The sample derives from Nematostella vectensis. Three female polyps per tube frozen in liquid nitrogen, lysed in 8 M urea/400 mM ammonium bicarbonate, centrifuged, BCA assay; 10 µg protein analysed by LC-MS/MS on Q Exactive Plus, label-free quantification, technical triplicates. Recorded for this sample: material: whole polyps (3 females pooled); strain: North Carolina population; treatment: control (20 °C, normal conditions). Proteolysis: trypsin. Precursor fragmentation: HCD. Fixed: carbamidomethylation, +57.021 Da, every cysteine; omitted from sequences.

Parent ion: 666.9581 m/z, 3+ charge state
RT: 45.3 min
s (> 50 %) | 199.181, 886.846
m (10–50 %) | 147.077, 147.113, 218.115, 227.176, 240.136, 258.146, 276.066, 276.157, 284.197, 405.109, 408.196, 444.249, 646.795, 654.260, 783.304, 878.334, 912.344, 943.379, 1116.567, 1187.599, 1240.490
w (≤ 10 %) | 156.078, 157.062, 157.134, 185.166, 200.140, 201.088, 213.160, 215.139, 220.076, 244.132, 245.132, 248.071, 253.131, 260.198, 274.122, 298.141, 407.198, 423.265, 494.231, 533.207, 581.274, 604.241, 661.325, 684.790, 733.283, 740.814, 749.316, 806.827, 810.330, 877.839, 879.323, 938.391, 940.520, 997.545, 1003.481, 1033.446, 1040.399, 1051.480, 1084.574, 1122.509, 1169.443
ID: LLCDEKAEQEECSMEK (very high)
Mods: only the fixed ones | Calculated mass: 1997.8380 Da | Mass error: +7.2 ppm | Intensity explained: 59% | Bonds covered: 15 of 15 | Taxon: Nematostella vectensis | Order not fixed by the main ion series: none
Interpreted peaks: 199.181 = a2 | 886.846 = y14 2+ | 227.176 = b2 | 1240.490 = y10 | 147.113 = y1 | 912.344 = y7 | 258.146 = y2-H2O | 276.066 = CD internal | 654.260 = y5 | 276.157 = y2 | 878.334 = y14-NH3 2+ | 783.304 = y6 | 943.379 = y15 2+ | 405.109 = CDE internal | 749.316 = y12 2+ | 806.827 = y13 2+ | 1040.399 = y8 | 494.231 = y4 | 1169.443 = y9 | 248.071 = CS internal | 201.088 = AE internal | 877.839 = y14-H2O 2+ | 533.207 = CDEK internal | 274.122 = LC internal | 220.076 = CS-CO internal | 407.198 = y3 | 684.790 = y11 2+ | 200.140 = KA internal | 740.814 = y12-NH3 2+